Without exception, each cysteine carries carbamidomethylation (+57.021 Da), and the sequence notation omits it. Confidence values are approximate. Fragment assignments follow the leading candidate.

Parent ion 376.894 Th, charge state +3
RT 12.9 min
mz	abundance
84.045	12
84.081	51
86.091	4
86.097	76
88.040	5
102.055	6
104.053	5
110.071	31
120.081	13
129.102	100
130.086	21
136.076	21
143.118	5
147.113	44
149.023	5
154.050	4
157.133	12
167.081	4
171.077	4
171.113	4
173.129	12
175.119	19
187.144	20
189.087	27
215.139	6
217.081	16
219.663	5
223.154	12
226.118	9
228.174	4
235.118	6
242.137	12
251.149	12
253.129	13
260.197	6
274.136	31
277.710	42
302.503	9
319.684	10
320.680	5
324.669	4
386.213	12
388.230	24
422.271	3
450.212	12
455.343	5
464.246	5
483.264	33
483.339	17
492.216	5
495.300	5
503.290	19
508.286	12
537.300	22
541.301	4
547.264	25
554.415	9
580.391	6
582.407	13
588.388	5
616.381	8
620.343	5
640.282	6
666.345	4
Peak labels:
84.081 imm K-NH3
483.264 y5-CH4SO
274.136 y5^2
547.264 y5
175.119 y1
483.339 b4
582.407 b5
242.137 y5-CH4SO^2
450.212 y4
386.213 y4-CH4SO
554.415 a5
104.053 imm M
455.343 a4
Assignment: KRVVVPGAM(+15.99)R - 0.90
Calculated monoisotopic mass: 1127.6597 Da
Share of listed intensity explained: 25%
Cleavages seen: 4 of 9
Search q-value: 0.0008
Taxon: Nasonia vitripennis
Precursor neutral mass: 1127.660 Da
Residues the ladder does not order: K1-V4, G7-M9

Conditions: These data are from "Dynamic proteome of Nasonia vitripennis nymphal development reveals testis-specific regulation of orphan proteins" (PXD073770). This one is from Nasonia vitripennis. The protease used was trypsin. Analysis was carried out on Q Exactive HF.